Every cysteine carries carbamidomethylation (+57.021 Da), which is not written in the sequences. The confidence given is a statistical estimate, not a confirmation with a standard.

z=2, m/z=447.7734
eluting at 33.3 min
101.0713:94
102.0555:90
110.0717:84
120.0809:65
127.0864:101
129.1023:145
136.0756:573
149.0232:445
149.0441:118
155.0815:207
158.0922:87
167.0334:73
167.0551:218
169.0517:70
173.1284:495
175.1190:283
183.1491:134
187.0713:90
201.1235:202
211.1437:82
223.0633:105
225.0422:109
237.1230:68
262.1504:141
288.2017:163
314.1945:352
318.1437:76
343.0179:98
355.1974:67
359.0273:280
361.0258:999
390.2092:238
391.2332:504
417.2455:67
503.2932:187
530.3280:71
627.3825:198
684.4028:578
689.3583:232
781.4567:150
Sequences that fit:
- LPGPLELR - high, 99%
Modified residues: none; Molecular formula: C41H71N11O11; Explained intensity: 33%; Bond coverage: 7 of 7; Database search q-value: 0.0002; Measured neutral mass: 893.532 Da; Order taken from the database: none
Interpreted peaks: 175.1190 [y1]; 288.2017 [y2]; 417.2455 [y3]; 530.3280 [y4]; 627.3825 [y5]; 314.1945 [y5^2+]; 684.4028 [y6]; 781.4567 [y7]; 391.2332 [y7^2+]; 211.1437 [b2]; 158.0922 [y1-NH3]; 183.1491 [a2]; 102.0555 [Imm-E]

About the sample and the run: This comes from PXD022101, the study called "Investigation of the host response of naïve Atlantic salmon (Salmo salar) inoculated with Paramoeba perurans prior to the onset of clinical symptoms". Source organism: Salmo salar. Sample details: material: blood serum. Proteolysis: trypsin. The instrument was Q Exactive, and the fragmentation method was HCD.